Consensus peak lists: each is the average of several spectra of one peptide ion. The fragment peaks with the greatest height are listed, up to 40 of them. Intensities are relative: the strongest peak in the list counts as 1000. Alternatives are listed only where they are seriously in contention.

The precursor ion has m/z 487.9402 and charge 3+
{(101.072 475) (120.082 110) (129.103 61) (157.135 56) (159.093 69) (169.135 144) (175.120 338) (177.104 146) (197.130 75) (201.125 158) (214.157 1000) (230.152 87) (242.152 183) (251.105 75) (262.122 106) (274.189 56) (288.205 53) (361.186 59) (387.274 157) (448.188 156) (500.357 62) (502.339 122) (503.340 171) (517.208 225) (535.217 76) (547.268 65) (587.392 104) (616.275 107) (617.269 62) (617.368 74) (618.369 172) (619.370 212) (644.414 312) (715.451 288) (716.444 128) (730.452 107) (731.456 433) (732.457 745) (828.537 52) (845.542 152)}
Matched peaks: 120.082 (immonium F), 175.120 (y1), 177.104 (a1), 242.152 (internal-LAG), 262.122 (b2), 274.189 (y2), 387.274 (y3), 448.188 (b4), 500.357 (y4), 517.208 (b5-H2O), 535.217 (b5), 587.392 (y5), 616.275 (b6-H2O), 617.269 (b6-H2O M+1), 644.414 (y6), 715.451 (y7), 716.444 (y7 M+1), 828.537 (y8)
Call: (+57.02)-FGGESVLAGSIIVR (0.95)
Formula: C65H108N18O20
Monoisotopic mass: 1460.7987 Da
Order taken from the database: F1-G2, G3-E4

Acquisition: Sample origin: Escherichia coli. Tandem mass spectra were obtained by HCD.